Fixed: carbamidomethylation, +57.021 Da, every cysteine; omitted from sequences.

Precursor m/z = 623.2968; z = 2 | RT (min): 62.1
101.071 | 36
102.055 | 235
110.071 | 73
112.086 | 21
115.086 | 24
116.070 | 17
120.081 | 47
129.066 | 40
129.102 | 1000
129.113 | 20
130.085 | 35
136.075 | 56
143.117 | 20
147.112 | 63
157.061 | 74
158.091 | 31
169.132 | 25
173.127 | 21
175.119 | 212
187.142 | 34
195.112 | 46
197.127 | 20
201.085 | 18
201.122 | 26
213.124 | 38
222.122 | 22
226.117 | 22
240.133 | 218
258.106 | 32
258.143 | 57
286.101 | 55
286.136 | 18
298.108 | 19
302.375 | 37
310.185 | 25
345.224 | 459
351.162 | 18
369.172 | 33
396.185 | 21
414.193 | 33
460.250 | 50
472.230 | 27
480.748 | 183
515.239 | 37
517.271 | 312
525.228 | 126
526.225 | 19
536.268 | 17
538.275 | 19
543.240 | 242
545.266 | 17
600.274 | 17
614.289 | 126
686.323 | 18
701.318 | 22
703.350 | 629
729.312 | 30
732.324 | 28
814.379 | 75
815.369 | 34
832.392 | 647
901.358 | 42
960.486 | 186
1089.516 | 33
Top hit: (fo)-GAEKEWGDGIR
Estimated confidence: probable
Molecular formula: C53H80N16O19
Explained intensity: 70%
Backbone bonds with an ion: 8 of 10
Order not shown by the fragments: G1-A2, G9-I10
Assignments:
102.06 imm. E
112.09 imm. R-NH3
129.07 a2
129.11 imm. R
157.06 b2
158.09 y1-NH3
175.12 y1
201.09 int AE
240.13 int EK-H2O
258.11 a3
258.14 int EK
286.10 b3
286.14 int DGI
345.22 y3
396.19 b4-H2O
414.19 b4
460.25 y4
472.23 y8-NH3(2+)
480.75 y8(2+)
515.24 a5
517.27 y5
525.23 b5-H2O
526.23 b5-H2O iso1
536.27 y9-H2O(2+)
543.24 b5
545.27 y9(2+)
614.29 p-H2O(2+)
686.32 y6-NH3
701.32 a6
703.35 y6
729.31 b6
814.38 y7-H2O
815.37 y7-NH3
832.39 y7
901.36 b8
960.49 y8

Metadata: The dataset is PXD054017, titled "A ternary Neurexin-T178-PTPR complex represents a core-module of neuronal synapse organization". The study covers Mus musculus and Rattus norvegicus. Experimental condition: material: brain membrane fraction; treatment: none (input membranes); method: Q Exactive HF-X, HCD top25. The sample was digested using trypsin. Fragmentation type: HCD.